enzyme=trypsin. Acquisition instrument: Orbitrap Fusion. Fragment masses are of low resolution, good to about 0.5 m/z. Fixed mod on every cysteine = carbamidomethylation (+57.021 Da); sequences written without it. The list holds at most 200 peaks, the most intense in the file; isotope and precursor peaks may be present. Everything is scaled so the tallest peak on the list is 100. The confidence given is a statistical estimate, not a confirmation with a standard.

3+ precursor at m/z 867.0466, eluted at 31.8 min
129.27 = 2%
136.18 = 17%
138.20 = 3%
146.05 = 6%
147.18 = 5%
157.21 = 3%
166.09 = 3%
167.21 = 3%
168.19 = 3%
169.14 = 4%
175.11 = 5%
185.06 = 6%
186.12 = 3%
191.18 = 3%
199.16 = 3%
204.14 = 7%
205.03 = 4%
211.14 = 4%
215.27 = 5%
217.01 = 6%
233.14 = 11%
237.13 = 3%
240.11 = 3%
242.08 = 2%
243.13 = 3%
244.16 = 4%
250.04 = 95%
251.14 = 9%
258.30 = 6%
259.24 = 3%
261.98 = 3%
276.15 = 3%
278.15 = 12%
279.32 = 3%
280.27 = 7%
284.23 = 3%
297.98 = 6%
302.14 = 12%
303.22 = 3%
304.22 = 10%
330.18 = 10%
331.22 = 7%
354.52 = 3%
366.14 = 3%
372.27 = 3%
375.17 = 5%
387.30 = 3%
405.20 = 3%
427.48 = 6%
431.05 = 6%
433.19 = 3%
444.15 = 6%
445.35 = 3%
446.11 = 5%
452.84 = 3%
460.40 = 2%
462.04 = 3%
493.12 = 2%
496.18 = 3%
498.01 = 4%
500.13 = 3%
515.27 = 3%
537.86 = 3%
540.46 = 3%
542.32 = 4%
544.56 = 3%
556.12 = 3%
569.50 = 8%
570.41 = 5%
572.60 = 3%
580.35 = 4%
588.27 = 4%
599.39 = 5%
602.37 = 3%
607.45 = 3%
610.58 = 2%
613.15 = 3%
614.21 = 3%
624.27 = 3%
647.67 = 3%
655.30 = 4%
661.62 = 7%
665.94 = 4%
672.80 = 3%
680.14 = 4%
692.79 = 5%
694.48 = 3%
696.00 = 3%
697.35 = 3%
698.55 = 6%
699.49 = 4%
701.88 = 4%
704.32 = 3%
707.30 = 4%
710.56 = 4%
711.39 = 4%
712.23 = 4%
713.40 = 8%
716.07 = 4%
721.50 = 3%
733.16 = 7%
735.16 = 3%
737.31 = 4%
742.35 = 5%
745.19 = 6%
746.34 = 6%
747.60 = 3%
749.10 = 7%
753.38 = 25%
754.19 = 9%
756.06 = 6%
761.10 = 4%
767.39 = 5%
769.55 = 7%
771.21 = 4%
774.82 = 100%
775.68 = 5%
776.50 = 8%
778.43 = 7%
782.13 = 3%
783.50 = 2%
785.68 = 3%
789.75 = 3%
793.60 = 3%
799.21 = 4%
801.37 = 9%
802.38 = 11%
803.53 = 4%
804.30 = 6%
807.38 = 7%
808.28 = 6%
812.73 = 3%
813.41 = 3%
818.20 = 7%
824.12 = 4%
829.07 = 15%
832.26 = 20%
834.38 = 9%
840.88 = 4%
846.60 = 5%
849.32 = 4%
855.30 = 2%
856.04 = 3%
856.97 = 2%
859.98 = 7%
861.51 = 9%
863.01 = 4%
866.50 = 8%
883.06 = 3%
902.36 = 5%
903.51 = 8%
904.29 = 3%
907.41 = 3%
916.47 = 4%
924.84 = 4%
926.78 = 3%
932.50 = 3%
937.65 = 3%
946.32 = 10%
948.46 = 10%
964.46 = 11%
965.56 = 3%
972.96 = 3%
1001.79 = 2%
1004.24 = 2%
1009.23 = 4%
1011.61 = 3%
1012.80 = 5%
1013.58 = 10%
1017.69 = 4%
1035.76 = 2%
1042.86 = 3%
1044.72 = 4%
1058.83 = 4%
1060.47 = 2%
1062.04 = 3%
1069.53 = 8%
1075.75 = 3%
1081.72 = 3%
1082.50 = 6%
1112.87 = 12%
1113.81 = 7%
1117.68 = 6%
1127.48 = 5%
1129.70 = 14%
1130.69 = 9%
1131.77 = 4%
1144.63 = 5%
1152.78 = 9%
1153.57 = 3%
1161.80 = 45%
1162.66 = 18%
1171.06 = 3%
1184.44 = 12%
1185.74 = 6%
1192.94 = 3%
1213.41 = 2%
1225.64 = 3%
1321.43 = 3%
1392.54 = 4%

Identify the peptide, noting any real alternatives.
NYPSLELDKM(ox)AHGYGEESEEER (very high, 99%)

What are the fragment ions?
- 136.18: imm Y
- 175.11: y1
- 250.04: a2
- 278.15: b2
- 304.22: y2
- 375.17: b3
- 433.19: y3
- 704.32: b6
- 713.40: y18³⁺
- 774.82: y20³⁺
- 778.43: y6
- 829.07: y21³⁺
- 834.38: y14²⁺
- 861.51: prec-H2O³⁺
- 907.41: y7
- 932.50: b8
- 946.32: y8-H2O
- 948.46: y16²⁺
- 964.46: y8
- 965.56: y8 isotope
- 1069.53: y18²⁺
- 1112.87: y19²⁺
- 1127.48: y9
- 1152.78: y20-H2O²⁺
- 1161.80: y20²⁺
- 1184.44: y10
- 1392.54: y12

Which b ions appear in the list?
b2, b3, b6 and b8.

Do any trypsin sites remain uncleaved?
1, located after K9.

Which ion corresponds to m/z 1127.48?
Assignment for m/z 1127.48: y9, i.e. the last 9 residues (YGEESEEER), charge 1+.